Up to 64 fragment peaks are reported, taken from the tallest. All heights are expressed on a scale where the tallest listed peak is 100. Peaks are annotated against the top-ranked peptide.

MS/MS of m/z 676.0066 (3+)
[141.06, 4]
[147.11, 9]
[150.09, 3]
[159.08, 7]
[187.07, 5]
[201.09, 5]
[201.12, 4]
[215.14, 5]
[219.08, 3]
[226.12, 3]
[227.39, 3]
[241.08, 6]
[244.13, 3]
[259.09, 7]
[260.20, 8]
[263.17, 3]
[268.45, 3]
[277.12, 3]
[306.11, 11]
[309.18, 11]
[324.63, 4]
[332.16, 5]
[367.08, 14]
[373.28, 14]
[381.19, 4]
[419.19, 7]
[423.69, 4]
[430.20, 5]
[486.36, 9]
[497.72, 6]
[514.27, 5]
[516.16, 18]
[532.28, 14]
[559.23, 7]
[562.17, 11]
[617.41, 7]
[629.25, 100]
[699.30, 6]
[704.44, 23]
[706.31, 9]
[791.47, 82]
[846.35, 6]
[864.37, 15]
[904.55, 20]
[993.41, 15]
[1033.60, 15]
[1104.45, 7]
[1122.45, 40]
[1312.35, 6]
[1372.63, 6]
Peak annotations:
y1+	147.11
a2+	159.08
b2+	187.07
int AE	201.09
int IS	201.12
int SM	219.08
int EE-H2O	241.08
int EE	259.09
y2+	260.20
int EF	277.12
int SSM	306.11
y3+	373.28
int ISSM	419.19
b8-H2O++	423.69
b4+	430.20
y4+	486.36
b5+	559.23
y5+	617.41
y6+	704.44
b6+	706.31
y7+	791.47
b8-H2O+	846.35
b8+	864.37
y8+	904.55
b9+	993.41
y9+	1033.60
b10-H2O+	1104.45
b10+	1122.45
Leading candidate: GEDKEFSAEEISSMILIK, 99%
Monoisotopic mass: 2024.9976 Da | Precursor mass error: +0.2 ppm | Intensity explained: 60%

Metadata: Sample source (organism): Arabidopsis thaliana. The proteins had been digested by trypsin.